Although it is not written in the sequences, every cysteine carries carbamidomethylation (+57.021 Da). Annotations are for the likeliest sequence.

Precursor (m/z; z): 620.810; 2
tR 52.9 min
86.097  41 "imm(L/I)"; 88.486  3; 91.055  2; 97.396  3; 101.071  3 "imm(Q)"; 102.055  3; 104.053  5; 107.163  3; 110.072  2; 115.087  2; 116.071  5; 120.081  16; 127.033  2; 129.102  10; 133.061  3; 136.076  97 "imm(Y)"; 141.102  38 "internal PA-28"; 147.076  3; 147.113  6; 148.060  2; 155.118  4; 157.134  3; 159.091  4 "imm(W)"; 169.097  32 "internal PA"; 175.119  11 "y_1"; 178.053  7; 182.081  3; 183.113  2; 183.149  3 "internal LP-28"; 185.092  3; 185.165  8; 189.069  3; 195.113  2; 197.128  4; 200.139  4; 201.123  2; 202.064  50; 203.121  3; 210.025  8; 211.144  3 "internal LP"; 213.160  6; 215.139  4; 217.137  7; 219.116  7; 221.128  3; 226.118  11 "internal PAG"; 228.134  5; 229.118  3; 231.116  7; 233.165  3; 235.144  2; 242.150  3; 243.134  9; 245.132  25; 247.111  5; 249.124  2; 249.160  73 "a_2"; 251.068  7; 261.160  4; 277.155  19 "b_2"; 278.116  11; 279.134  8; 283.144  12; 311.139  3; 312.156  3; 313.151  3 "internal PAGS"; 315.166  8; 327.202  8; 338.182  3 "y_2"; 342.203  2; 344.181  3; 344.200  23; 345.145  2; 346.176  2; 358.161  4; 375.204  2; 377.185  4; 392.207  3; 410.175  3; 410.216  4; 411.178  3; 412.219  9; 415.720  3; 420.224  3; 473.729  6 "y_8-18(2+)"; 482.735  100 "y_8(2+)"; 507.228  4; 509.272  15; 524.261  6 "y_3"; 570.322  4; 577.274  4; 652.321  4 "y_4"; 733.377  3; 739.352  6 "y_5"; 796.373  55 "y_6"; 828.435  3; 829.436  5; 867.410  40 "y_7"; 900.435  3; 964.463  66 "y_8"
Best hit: YLPAGSQWYR - near certain, 99%
Chemical formula: C59H81N15O15
Share of listed intensity explained: 58%
Backbone bonds with an ion: 8 of 9
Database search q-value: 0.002
Peptide ends: one end was not made by the enzyme
Residues whose order the peaks leave open: Y1-L2

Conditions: Source organism: Porites lobata. Reciprocal transplant experiment with lobe coral colonies from a polluted nearshore site and a less polluted offshore site, testing whether the populations are locally adapted. Fragments of three colonies per population were back- or cross-transplanted for 30 days (4 origin-by-site treatments) and the coral host proteome was compared. The sample: material: coral fragment; extract: host S9 post-mitochondrial protein fraction, tryptic digest. For digestion, trypsin was used. The spectra come from Q Exactive, and fragmentation was by HCD.